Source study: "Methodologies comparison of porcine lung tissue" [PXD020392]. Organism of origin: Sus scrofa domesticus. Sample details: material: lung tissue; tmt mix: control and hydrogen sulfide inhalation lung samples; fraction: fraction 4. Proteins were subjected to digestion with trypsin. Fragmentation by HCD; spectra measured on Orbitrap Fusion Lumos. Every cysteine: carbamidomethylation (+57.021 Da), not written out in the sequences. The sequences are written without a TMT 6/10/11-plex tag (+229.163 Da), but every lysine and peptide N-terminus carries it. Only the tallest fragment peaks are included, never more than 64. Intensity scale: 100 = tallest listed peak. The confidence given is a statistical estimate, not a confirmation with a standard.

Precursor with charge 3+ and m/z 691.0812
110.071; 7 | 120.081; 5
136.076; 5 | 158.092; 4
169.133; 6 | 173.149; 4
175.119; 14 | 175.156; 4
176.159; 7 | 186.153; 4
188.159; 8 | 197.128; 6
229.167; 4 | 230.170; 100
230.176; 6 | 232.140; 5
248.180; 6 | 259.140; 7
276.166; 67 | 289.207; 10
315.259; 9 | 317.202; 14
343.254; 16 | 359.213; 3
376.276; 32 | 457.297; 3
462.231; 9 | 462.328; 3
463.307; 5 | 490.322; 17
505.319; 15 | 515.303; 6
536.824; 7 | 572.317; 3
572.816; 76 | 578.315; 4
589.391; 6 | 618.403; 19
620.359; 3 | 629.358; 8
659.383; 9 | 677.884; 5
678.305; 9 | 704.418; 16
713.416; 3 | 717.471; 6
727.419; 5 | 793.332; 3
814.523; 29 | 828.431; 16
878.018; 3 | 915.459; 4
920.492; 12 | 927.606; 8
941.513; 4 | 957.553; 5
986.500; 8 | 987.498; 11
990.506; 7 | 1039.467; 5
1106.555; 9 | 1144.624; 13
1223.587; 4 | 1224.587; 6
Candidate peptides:
1. SPEKEDIPVIEK	almost certain
Calculated mass: 2070.2181 Da | Matched intensity: 51% | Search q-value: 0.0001 | Precursor neutral mass: 2070.222 Da | Residues the ladder does not order: P2-E5
Identified fragments:
cleaved tag 230.170
a1+ 289.207
b1+ 317.202
y1+ 376.276
y2+ 505.319
b5++ 515.303
b6++ 572.816
y3+ 618.403
b7-H2O++ 620.359
b7++ 629.358
b8++ 677.884
y4+ 717.471
b9++ 727.419
y5+ 814.523
int. PEKED 828.431
y11++ 878.018
y6+ 927.606
int. PEKEDI 941.513
b6+ 1144.624